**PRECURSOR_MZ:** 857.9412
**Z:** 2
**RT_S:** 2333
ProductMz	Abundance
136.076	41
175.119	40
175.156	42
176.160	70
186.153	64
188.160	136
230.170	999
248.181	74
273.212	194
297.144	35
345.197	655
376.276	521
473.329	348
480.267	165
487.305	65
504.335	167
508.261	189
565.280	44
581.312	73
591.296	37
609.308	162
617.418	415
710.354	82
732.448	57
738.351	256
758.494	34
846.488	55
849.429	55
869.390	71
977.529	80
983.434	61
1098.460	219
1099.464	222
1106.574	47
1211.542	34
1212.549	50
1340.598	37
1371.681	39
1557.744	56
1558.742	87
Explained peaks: 136.08 [Imm-Y], 230.17 [cleaved tag], 345.20 [b1], 376.28 [y1], 480.27 [a2], 487.31 [y2-NH3], 504.34 [y2], 508.26 [b2], 581.31 [a3], 591.30 [b3-H2O], 609.31 [b3], 617.42 [y3], 710.35 [a4], 732.45 [y4], 738.35 [b4], 846.49 [y5], 849.43 [precursor-NH3(2+)], 869.39 [b5], 977.53 [y6], 983.43 [b6], 1098.46 [b7], 1099.46 [b7 isotope], 1106.57 [y7], 1211.54 [b8], 1212.55 [b8 isotope]
Suggested sequence: (+229.16)-DYTEMNDLQK(+229.16)
Match confidence: 99%
Molecular formula: C68[13C]8H121N15[15N]2O25S | Monoisotopic mass: 1713.8649 Da | Error: +1.7 ppm | Share of listed intensity explained: 79% | Taxon: Mus musculus | Observed mass: 1713.868 Da

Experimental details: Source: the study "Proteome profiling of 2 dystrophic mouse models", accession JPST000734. Sampled organism(s): Mus musculus. Experimental condition: strain: C57BL/6 background; material: tibialis anterior muscle; health: mixed: healthy and Duchenne muscular dystrophy models; time: 80 weeks of age; multiplexed genotypes: wild type, mdx, mdx52 (3 mice each); fraction: IEF fraction 16. The proteins underwent trypsin digestion. Note that the data were acquired on Q Exactive with HCD fragmentation.